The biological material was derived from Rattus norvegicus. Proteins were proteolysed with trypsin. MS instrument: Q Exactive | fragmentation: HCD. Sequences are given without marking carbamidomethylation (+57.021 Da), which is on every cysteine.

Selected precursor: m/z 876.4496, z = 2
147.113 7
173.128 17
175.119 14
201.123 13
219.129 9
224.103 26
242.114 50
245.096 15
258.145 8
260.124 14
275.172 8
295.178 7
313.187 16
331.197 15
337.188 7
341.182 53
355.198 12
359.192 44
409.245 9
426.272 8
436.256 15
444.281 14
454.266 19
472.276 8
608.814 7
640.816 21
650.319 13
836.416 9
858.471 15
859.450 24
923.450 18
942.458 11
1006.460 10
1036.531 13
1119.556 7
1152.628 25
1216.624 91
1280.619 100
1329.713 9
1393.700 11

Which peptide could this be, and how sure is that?
* GTTVLPM[Oxidation]LSSVM[Oxidation]LDQK 99%

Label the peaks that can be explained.
147.113 y1; 173.128 int TV-28; 201.123 int TV; 242.114 b3-18; 245.096 int PM[Oxidation]; 258.145 y2-17; 260.124 b3; 275.172 y2; 331.197 a4; 341.182 b4-18; 359.192 b4; 444.281 a5; 454.266 b5-18; 472.276 b5; 608.814 y11-64^2; 640.816 y11^2; 650.319 y5; 836.416 y7; 859.450 y8-64; 923.450 y8; 1036.531 y9; 1216.624 y11-64; 1280.619 y11; 1329.713 y12-64; 1393.700 y12

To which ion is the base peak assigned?
The identity of the m/z 1280.619 peak is y11: the last 11 residues (PMLSSVMLDQK), charge 1+.

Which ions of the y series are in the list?
y1, y2, y5, y7, y8, y9, y11 and y12.

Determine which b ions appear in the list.
b3, b4 and b5.